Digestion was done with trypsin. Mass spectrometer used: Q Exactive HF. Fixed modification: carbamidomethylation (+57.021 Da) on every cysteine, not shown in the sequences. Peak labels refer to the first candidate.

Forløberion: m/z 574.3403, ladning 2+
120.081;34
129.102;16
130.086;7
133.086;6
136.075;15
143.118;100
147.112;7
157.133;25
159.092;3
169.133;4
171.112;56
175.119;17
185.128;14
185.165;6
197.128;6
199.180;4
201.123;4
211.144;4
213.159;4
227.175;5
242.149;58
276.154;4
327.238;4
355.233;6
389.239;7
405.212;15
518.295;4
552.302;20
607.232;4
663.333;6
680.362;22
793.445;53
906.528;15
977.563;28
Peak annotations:
147.112	y1
276.154	y2
389.239	y3
552.302	y4
680.362	y5
793.445	y6
906.528	y7
977.563	y8
171.112	b2
242.149	b3
355.233	b4
129.102	y1-H2O
130.086	y1-NH3
663.333	y5-NH3
143.118	a2
327.238	a4
157.133	IA-CO internal
185.128	IA internal
199.180	IL-CO internal
227.175	IL internal
405.212	LQY internal
518.295	ILQY internal
136.075	imm Y
Peptide call: GIAILQYLEK
Certainty: confident, 99%
Mods: none
Chemical formula: C54H90N12O15
Monoisotopic mass: 1146.6649 Da
Bonds covered: 8 of 9
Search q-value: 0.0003